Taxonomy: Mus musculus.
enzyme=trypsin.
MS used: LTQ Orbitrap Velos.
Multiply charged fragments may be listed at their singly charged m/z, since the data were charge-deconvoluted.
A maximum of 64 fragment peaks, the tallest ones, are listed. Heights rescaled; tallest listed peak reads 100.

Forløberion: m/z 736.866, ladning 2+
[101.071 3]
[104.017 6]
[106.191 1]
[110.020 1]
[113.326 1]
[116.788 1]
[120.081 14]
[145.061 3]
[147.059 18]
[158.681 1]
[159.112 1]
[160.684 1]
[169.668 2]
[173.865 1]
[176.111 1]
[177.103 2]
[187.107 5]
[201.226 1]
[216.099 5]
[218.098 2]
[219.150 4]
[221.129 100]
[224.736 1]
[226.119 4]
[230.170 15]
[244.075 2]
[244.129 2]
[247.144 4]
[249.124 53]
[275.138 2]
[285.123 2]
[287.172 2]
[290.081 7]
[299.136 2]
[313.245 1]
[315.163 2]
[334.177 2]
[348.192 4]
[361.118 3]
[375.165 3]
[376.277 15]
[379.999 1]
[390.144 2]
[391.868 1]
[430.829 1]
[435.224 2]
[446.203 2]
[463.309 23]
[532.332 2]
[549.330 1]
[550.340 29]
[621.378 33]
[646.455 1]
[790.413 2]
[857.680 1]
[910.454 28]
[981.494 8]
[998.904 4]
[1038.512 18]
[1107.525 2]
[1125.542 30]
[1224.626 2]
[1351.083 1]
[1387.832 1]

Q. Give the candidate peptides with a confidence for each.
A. {"TFVSGAC[+71.0371]DASSK[+229.1629]": "99%"}

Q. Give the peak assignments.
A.
  376.277 y1
  463.309 y2
  550.340 y3
  621.378 y4
  910.454 y6
  981.494 y7
  1038.512 y8
  1125.542 y9
  249.124 b2
  348.192 b3
  435.224 b4
  532.332 y3-H2O
  1107.525 y9-H2O
  221.129 a2
  145.061 int SG
  159.112 int VS-CO
  187.107 int VS
  216.099 int SGA
  219.150 int FV-CO
  226.119 int VSG-H2O
  244.129 int VSG
  247.144 int FV
  290.081 int C[+71.0371]D
  334.177 int FVS
  361.118 int AC[+71.0371]D
  390.144 int SGAC[+71.0371]
  120.081 imm. F
  230.170 cleaved tag